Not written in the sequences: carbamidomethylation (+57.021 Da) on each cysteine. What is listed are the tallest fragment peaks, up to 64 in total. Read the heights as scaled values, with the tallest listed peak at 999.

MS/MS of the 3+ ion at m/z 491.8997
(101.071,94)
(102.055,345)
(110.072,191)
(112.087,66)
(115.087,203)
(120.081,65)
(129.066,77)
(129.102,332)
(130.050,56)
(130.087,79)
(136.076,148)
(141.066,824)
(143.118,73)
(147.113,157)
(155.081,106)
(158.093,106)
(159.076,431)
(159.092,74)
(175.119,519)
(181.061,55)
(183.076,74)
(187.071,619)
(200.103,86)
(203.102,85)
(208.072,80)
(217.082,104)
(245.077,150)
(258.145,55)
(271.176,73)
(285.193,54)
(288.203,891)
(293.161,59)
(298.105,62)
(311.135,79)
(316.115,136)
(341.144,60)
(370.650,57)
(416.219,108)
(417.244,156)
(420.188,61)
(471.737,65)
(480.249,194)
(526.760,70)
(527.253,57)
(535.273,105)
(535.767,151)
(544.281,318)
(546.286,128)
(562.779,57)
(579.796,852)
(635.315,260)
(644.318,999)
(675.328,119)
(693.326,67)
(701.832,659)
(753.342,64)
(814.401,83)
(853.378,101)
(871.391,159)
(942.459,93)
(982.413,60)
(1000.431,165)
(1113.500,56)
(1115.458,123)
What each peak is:
101.071,imm. Q
102.055,imm. E
112.087,imm. R-NH3
158.093,y1-NH3
159.076,a2
175.119,y1
187.071,b2
200.103,internal-AQ
217.082,internal-DE-CO
245.077,internal-DE
271.176,y2-NH3
288.203,y2
298.105,b3-H2O
316.115,b3
416.219,y6++
417.244,y3
471.737,y7-NH3++
480.249,y7++
535.273,y8-H2O++
535.767,y8-NH3++
544.281,y8++
546.286,y4
579.796,y9++
635.315,y10-H2O++
644.318,y10++
675.328,y5
701.832,y11++
814.401,y6-NH3
942.459,y7-NH3
Rank 1: ADEAQQREEELR
Confidence: high
Modifications: none; Elemental formula: C58H96N20O25; Monoisotopic mass: 1472.6855 Da; Matched intensity: 66%; Backbone bonds with an ion: 11 of 11; Protein match: FYVE and coiled-coil domain-containing protein 1 (FYCO1, Q9BQS8); Residues: 860-871; Protein's organism: Homo sapiens; Precursor neutral mass: 1472.677 Da

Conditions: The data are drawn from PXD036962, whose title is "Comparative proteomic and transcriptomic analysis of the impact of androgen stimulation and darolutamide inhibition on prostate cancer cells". Organism of origin: Homo sapiens. Recorded for this sample: strain: VCaP; material: prostate cancer cell line. Proteins were digested with trypsin. Fragmentation was carried out by HCD, with Q Exactive Plus as the instrument.